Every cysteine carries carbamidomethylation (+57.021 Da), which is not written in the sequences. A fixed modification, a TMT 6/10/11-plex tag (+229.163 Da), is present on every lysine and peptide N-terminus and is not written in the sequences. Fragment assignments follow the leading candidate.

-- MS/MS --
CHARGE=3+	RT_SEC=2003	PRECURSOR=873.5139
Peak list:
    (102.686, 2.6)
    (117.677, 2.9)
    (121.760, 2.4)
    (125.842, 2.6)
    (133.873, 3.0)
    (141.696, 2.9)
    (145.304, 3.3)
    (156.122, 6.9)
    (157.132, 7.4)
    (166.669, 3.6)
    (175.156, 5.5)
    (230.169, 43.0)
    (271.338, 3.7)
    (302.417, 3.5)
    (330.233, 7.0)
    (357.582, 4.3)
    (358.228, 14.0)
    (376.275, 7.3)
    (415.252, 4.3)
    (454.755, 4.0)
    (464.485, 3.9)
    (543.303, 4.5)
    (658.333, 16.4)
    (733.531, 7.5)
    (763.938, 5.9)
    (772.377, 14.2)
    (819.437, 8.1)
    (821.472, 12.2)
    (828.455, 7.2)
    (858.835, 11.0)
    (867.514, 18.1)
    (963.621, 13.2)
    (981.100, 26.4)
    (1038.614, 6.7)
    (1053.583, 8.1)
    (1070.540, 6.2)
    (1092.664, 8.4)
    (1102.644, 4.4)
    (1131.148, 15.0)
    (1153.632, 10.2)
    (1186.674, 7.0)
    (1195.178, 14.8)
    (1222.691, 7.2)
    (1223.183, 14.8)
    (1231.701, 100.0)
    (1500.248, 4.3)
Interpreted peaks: tag ion = 230.169 | y11^2+ = 981.100 | parent-H2O^3+ = 867.514 | b4 = 658.333 | y14^2+ = 1131.148 | b5 = 772.377 | b1 = 358.228 | y4 = 963.621 | y5 = 1092.664 | y2 = 733.531 | y1 = 376.275 | b11^2+ = 828.455 | a1 = 330.233 | y12^2+ = 1038.614 | b8 = 1070.540 | b10^2+ = 763.938 | b3 = 543.303 | y13^2+ = 1102.644 | b2 = 415.252
Call: QGQDNLANVKETEKK, 0.99
Molecular formula: C102[13C]16H200N26[15N]4O35
Matched intensity: 47%
Stretches of unproven order: L6-N8, V9-K10, T12-E13

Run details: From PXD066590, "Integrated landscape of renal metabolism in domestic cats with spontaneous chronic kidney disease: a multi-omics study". Material from Felis catus was analysed. Recorded for this sample: material: kidney cortex. Digestion: trypsin. Acquisition instrument: Orbitrap Fusion Lumos.